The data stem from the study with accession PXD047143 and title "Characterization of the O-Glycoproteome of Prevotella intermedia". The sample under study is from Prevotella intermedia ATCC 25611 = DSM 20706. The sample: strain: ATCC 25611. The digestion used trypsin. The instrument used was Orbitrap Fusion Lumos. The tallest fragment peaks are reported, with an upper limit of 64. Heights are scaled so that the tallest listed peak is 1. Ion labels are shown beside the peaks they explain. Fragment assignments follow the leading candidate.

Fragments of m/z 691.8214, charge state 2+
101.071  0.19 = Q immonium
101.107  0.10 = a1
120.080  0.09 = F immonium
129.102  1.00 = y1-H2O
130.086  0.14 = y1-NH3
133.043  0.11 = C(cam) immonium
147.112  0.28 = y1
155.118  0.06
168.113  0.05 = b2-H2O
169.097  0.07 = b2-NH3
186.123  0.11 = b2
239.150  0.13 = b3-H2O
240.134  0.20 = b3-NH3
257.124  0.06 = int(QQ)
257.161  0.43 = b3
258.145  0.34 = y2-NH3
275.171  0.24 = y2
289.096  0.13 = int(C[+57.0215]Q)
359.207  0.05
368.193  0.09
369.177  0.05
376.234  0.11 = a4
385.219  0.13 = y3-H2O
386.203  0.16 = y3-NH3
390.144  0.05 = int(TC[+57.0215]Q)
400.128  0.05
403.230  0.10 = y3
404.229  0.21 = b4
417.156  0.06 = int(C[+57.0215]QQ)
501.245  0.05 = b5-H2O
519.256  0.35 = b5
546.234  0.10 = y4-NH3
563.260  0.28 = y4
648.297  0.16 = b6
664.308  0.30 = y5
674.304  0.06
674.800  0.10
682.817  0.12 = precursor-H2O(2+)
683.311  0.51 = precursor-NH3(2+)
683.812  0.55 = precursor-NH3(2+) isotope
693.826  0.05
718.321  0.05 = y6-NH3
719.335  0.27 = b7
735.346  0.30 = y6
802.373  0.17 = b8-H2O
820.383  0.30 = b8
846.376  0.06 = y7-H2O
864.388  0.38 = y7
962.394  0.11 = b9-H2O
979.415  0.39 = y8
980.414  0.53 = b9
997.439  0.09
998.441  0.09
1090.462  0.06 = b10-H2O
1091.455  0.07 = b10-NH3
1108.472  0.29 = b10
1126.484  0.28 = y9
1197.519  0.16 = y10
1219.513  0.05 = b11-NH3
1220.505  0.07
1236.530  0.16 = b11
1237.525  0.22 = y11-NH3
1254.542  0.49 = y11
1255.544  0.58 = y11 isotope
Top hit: KGAFDEATC[+57.0215]QQK
Reliability: 99%
Not ruled out: nothing close
PTMs: carbamidomethylation on C9
Elemental formula: C57H91N17O21S
Error: -1.0 ppm
Explained intensity: 94%
Bonds covered: 11 of 11
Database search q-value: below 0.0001
Source protein: Small ribosomal subunit protein bS16 (rpsP, A0A2A6ECG5)
Location: 91-102
Precursor neutral mass: 1381.628 Da
Residues whose order the peaks leave open: none